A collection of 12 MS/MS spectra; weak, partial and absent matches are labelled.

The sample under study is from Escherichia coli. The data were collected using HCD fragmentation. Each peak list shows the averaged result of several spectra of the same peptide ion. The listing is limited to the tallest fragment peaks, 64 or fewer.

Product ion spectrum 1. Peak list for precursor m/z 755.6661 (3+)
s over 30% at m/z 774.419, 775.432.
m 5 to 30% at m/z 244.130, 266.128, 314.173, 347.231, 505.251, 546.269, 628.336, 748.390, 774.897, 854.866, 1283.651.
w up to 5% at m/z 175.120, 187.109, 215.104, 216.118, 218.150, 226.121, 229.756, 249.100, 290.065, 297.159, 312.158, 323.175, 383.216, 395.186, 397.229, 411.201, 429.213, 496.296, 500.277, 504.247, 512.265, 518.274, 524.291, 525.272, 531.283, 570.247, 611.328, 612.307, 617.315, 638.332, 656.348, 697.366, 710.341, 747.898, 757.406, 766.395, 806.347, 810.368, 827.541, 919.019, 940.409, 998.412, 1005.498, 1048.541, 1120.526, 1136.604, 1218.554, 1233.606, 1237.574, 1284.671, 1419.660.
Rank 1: VDLDGNPC[Dioxidation]GELDEQHVEHAR (fairly high)
Monoisotopic mass: 2263.9764 Da
Fragment annotation:
175.120  y1
187.109  a2
215.104  b2
297.159  y5-18^2
383.216  y3
512.265  y4
611.328  y5
617.315  y10^2
710.341  y12^2
748.390  y6
1005.498  y8
1120.526  y9
1233.606  y10
1419.660  y12

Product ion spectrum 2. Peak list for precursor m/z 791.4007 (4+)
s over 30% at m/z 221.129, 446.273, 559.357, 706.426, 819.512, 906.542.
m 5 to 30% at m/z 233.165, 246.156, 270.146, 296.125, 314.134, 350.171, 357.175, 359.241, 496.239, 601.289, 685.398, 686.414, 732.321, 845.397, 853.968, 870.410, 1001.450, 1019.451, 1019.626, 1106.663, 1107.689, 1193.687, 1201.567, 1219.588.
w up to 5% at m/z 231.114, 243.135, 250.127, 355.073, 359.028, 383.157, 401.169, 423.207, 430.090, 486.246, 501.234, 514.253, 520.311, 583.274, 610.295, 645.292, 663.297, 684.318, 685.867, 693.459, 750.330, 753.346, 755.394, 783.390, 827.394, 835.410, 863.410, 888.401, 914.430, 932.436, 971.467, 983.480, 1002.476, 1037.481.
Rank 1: MNM[Oxidation]SQLTERTFTPSESLSSLSLFLSLAR (low) / M[Oxidation]NMSQLTERTFTPSESLSSLSLFLSLAR (very low)
Fragment annotation, taking the likeliest candidate:
246.156  y2
296.125  internal-PSE-18
314.134  internal-PSE
350.171  internal-TFT
359.241  y3
401.169  internal-PSES
446.273  y4
514.253  internal-PSESL
559.357  y5
601.289  internal-PSESLS
706.426  y6
819.512  y7
853.968  y16^2
906.542  y8
1019.626  y9
1106.663  y10
1193.687  y11

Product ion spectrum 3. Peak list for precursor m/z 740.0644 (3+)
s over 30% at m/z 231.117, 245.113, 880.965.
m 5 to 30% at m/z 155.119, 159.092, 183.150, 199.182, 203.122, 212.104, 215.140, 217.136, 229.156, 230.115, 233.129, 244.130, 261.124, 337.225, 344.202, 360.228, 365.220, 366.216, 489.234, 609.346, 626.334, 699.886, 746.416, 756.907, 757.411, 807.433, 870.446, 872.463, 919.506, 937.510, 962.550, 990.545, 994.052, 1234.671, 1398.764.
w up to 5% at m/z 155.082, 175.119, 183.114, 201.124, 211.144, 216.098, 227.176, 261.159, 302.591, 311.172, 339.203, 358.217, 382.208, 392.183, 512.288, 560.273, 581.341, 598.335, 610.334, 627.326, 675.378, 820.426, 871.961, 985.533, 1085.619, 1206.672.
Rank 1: VMLLF[Deamidated]TNPTDVERLVEGGVK (fairly high)
Monoisotopic mass: 2217.1715 Da
Fragment annotation:
203.122  a2
229.156  y2-17
231.117  b2
344.202  b3
358.217  internal-MLL
360.228  y4
699.886  y13^2
756.907  y14^2
757.411  y14^2+i
807.433  y15^2
820.426  b7
985.533  y18-18^2
1398.764  y13

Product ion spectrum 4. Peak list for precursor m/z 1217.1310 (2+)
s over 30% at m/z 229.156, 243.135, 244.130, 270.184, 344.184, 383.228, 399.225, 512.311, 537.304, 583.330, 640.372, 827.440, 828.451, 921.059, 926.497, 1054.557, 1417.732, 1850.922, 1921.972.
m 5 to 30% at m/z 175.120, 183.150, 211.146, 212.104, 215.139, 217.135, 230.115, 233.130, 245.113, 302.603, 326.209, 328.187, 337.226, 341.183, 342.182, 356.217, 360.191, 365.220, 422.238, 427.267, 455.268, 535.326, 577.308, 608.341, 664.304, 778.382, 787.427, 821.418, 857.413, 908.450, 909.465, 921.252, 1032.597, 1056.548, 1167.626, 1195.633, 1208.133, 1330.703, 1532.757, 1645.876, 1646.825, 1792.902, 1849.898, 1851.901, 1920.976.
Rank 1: ILE[Carboxy]LAGFLDSYIPEPERAIDK (high)
Monoisotopic mass: 2432.2475 Da
Fragment annotation:
244.130  y2-18
245.113  y2-17
828.451  y7
1054.557  y9
1167.626  y10
1208.133  precursor-18^2
1330.703  y11
1417.732  y12
1532.757  y13
1645.876  y14
1792.902  y15
1849.898  y16
1850.922  y16+i
1851.901  y16+2i
1920.976  y17
1921.972  y17+i

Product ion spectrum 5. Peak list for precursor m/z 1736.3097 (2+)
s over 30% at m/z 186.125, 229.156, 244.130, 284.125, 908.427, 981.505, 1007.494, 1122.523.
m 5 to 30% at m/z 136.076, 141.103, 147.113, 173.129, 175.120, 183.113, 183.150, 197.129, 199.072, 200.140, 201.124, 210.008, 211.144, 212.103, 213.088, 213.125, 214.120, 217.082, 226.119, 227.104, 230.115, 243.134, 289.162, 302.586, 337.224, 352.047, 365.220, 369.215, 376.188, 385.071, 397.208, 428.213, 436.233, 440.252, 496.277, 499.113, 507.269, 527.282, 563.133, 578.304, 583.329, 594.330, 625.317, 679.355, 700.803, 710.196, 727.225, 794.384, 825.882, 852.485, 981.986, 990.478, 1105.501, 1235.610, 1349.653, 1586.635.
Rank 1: ETIDEGLWDTLSARLDFC[Carbamidomethyl]NLDVNDTAAFNR (fairly high)
Monoisotopic mass: 3470.6049 Da
Fragment annotation:
175.120  y1
213.088  b2-18
226.119  internal-TAA-18
244.130  internal-TAA
289.162  y2
376.188  internal-LDF
436.233  y3
507.269  y4
578.304  y5
679.355  y6
794.384  y7
908.427  y8
981.986  b17^2
990.478  y9-17
1007.494  y9
1105.501  y10-17
1122.523  y10
1235.610  y11
1349.653  y12

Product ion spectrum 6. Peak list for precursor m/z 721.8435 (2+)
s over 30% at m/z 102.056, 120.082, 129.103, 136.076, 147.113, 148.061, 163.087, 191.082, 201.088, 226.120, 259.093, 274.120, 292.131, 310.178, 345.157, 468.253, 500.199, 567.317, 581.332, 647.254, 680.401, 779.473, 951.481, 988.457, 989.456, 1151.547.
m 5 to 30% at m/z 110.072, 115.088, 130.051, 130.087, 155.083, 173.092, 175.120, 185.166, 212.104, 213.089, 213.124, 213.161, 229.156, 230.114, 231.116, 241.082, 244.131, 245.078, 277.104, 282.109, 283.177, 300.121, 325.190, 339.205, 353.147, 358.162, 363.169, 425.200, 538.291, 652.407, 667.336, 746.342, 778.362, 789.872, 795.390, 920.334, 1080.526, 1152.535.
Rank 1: FT[Carbamyl]AEGVQEIDYK (high)
Monoisotopic mass: 1441.6725 Da
Fragment annotation:
102.056  imm(E)
120.082  imm(F)
129.103  y1-18
130.087  y1-17
136.076  imm(Y)
147.113  y1
274.120  b2-18
292.131  b2
310.178  y2
345.157  b3-18
358.162  internal-EID
363.169  b3
425.200  y3
538.291  y4
667.336  y5
778.362  y6-17
795.390  y6
951.481  y8
1080.526  y9

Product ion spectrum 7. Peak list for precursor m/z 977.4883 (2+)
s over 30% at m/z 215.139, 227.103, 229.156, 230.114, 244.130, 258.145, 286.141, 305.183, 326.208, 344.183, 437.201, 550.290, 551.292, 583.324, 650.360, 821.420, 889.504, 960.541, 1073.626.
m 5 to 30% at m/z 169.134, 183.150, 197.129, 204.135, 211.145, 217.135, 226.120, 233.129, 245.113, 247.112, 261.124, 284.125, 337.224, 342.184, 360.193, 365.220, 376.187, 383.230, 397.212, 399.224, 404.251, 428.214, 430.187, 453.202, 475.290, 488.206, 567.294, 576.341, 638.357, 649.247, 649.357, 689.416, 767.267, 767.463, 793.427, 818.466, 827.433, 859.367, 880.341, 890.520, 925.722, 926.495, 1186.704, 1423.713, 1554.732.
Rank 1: DGIIM[Oxidation]C[Cysteinyl]LLAAEITAVTGK (high)
Monoisotopic mass: 1952.9621 Da
Fragment annotation:
204.135  y2
258.145  a3
286.141  b3
305.183  y3
344.183  internal-EIT
399.224  b4
404.251  y4
475.290  y5
576.341  y6
689.416  y7
818.466  y8
889.504  y9
890.520  y9+i
960.541  y10
1073.626  y11
1186.704  y12

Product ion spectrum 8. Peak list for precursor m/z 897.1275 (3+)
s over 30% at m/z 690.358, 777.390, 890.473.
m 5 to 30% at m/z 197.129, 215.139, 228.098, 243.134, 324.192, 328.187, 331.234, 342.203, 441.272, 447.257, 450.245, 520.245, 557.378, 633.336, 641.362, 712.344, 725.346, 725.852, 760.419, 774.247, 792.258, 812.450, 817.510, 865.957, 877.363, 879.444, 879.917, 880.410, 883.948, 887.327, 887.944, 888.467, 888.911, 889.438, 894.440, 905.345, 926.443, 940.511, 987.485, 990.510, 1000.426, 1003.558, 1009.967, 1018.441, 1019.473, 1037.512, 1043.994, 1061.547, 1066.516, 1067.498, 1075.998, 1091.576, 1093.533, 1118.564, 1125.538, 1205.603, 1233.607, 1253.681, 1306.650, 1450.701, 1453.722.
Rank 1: ADLVGADPREIVFTSGATESDNLAIK (fairly high)
Monoisotopic mass: 2688.3606 Da
Fragment annotation:
324.192  internal-EIV-18
328.187  internal-DLV
331.234  y3
342.203  internal-EIV
760.419  y7
990.510  y9
1061.547  y10
1066.516  b21^2
1118.564  y11
1205.603  y12
1306.650  y13
1453.722  y14

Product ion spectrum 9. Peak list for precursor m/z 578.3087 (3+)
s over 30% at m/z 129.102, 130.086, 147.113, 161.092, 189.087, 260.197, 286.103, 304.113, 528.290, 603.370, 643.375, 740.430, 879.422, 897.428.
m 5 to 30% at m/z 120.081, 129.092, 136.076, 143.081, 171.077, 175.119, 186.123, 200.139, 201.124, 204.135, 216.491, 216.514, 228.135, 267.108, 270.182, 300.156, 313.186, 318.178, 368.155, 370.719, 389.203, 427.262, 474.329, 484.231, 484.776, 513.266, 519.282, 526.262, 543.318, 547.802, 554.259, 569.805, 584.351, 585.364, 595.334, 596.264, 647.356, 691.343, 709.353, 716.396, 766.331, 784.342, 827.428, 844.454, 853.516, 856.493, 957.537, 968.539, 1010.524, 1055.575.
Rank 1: YDGIKTSDIHETIIK (high)
Monoisotopic mass: 1731.9043 Da
Fragment annotation:
129.102  y1-18
130.086  y1-17
136.076  imm(Y)
147.113  y1
161.092  internal-TS-28
171.077  internal-TS-18
189.087  internal-TS
260.197  y2
267.108  internal-HE
286.103  internal-TSD-18
304.113  internal-TSD
368.155  internal-HET
370.719  y6^2
427.262  y7^2
474.329  y4
484.776  y8^2
519.282  y9-18^2
528.290  y9^2
569.805  y10-18^2
585.364  y5-18
603.370  y5
740.430  y6
853.516  y7
968.539  y8
1055.575  y9

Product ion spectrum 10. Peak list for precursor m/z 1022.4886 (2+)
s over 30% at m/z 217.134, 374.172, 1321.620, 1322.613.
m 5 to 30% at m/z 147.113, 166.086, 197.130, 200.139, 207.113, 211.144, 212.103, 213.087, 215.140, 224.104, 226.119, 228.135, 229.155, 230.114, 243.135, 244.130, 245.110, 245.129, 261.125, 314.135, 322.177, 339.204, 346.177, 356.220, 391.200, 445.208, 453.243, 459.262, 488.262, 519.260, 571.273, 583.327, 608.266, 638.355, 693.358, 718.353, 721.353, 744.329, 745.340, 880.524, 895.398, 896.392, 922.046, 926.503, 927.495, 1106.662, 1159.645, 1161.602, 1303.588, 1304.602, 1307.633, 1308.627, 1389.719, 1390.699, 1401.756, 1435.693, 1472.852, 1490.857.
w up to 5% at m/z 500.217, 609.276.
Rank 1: YAPFEIPSEIY[Oxidation]AQWDAK (fairly high)
Monoisotopic mass: 2042.9626 Da
Fragment annotation:
147.113  y1
200.139  y2-18
207.113  a2
519.260  y4
608.266  b5
609.276  b5+i
693.358  a6
718.353  y6
721.353  b6
1308.627  b11-18

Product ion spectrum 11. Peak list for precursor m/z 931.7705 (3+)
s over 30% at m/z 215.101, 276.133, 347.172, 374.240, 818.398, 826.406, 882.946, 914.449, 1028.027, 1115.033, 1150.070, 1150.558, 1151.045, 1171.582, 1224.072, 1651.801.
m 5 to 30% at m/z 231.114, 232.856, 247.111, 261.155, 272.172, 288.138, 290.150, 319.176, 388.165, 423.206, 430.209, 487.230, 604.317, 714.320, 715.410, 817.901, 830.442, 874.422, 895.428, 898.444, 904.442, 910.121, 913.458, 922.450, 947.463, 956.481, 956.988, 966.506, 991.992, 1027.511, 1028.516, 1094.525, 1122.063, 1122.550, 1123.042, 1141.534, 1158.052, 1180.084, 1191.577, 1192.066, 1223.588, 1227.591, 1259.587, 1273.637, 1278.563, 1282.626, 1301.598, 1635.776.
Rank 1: GAFAM[Oxidation]GGMAAF[Deamidated]IPSKDEEHNNQVLNK (fairly high)
Monoisotopic mass: 2792.2898 Da
Fragment annotation:
261.155  y2
276.133  b3
290.150  internal-AFA
319.176  a4
347.172  b4
374.240  y3
430.209  b5-64
487.230  b6-64
715.410  y6
817.901  y14-17^2
826.406  y14^2
882.946  y15^2
966.506  y8
1150.558  y21^2
1151.045  y21^2+i
1192.066  y22-64^2
1224.072  y22^2
1227.591  y23-64^2
1259.587  y23^2
1651.801  y14

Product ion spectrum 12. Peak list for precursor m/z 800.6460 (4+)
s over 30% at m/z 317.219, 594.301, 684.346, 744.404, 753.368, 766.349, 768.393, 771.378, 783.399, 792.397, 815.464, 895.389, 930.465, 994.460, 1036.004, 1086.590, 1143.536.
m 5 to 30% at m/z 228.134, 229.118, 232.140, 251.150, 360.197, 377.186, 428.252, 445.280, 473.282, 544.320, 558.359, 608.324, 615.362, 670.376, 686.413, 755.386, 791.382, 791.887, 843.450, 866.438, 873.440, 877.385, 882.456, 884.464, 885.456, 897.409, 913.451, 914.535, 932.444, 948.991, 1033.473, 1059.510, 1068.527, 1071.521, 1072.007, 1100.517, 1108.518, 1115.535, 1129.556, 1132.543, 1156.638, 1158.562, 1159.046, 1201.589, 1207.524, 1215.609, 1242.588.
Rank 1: IHGVNYSISSAC[Propionamide]ATSAHC[Carbamidomethyl]IGNAVEQIQLGK (high)
Monoisotopic mass: 3198.5550 Da
Fragment annotation:
251.150  b2
317.219  y3
377.186  b7-18^2
428.252  y4-17
445.280  y4
558.359  y5
684.346  b6
686.413  y6
753.368  b7-18
771.378  b7
815.464  y7
866.438  b8-18
877.385  b17-17^2
884.464  b8
885.456  b8+i
913.451  y17^2
914.535  y8
948.991  y18^2
1036.004  y19^2
1071.521  y20^2
1072.007  y20^2+i
1129.556  b11
1143.536  b22^2
1156.638  y11
1158.562  y22^2
1159.046  y22^2+i